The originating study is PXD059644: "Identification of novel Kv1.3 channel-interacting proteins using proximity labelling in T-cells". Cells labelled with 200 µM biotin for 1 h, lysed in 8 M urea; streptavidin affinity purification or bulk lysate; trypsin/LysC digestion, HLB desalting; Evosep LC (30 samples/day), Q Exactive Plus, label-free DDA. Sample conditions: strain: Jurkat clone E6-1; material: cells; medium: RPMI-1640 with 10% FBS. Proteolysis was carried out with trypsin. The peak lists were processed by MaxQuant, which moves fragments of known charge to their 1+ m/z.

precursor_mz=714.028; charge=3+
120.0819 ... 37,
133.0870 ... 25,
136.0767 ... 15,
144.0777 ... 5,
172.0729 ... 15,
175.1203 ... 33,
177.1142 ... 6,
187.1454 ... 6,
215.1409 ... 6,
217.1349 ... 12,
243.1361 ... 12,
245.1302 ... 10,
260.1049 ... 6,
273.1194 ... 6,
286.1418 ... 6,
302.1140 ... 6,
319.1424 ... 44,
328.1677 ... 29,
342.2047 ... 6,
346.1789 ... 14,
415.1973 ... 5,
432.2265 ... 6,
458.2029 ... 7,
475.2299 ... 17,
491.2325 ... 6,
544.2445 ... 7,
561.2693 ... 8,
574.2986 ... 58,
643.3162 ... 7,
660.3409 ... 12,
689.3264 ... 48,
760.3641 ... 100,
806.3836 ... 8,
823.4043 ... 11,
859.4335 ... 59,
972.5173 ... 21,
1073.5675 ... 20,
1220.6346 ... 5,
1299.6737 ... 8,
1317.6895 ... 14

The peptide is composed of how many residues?
Residue count: 19.

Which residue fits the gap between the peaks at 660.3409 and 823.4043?
The interval measures 163.0634 and matches tyrosine (Y), residue mass 163.0633.

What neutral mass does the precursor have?
First m/z − 1.00728, then × 3: 2139.062 Da.

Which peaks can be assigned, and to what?
ion	m/z
y(1)	175.1203
y(4)	475.2299
y(5)	574.2986
y(6)	689.3264
y(7)	760.3641
y(8)	859.4335
y(9)	972.5173
y(10)	1073.5675
y(11)	1220.6346
y(12)	1317.6895
b(2)	172.0729
b(3)	319.1424
b(4)	432.2265
b(5)	561.2693
b(6)	660.3409
b(7)	823.4043
y(2)-NH3	273.1194
y(4)-NH3	458.2029
y(12)-H2O	1299.6737
b(3)-NH3	302.1140
b(4)-NH3	415.1973
b(5)-NH3	544.2445
b(6)-NH3	643.3162
b(7)-NH3	806.3836
a(2)	144.0777
int(TL-CO)	187.1454
int(TL)	215.1409
int(PF-CO)	217.1349
int(LE)	243.1361
int(PF)	245.1302
int(VAD)	286.1418
int(PFT-H2O)	328.1677
int(LEV)	342.2047
int(PFT)	346.1789
imm. F	120.0819
imm. Y	136.0767

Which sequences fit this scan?
1. NGFLEVYPFTLVADVNADR (confidence 0.99)